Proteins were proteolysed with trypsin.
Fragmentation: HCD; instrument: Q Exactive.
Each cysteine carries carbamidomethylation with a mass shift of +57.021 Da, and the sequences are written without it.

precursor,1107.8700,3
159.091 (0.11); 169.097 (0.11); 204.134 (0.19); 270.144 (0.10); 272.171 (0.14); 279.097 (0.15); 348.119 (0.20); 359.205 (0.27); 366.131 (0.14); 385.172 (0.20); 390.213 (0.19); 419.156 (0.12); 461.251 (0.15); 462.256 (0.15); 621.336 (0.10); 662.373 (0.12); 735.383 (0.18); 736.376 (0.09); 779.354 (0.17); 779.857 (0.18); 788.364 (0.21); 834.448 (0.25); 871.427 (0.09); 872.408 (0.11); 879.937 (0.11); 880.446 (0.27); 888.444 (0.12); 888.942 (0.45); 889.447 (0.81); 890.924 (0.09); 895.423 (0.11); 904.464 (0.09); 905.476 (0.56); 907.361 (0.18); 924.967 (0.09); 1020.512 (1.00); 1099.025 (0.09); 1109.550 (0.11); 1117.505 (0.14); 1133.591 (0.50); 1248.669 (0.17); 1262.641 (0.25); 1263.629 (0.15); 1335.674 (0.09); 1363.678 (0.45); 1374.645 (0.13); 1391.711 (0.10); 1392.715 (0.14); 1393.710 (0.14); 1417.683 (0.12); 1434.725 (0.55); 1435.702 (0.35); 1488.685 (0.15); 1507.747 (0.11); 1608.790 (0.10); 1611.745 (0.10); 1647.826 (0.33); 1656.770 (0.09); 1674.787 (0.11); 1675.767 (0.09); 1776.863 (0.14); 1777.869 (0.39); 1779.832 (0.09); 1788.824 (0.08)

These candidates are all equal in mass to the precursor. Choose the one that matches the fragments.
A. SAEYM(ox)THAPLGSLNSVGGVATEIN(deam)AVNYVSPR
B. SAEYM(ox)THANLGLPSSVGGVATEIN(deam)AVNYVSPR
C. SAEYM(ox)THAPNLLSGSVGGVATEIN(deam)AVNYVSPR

The answer is SAEYM(ox)THAPLGSLNSVGGVATEIN(deam)AVNYVSPR, option A. The matched b and y ions number 19 for A, 17 for B and 17 for C.

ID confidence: 0.98
Peak assignments: y2 (272.171), y3 (359.205), y5 (621.336), y6 (735.383), y7 (834.448), y8 (905.476), y9 (1020.512), y10 (1133.591), y11 (1262.641), y12 (1363.678), y13 (1434.725), y16 (1647.826), b8 (907.361), b10 (1117.505), b13 (1374.645), b14 (1488.685), b15++ (788.364), b16 (1674.787), b18 (1788.824), y8-NH3 (888.444), y13-NH3 (1417.683), y31-H2O++ (1608.790), b15-H2O++ (779.354), b15-NH3++ (779.857), b16-H2O (1656.770), AP internal (169.097)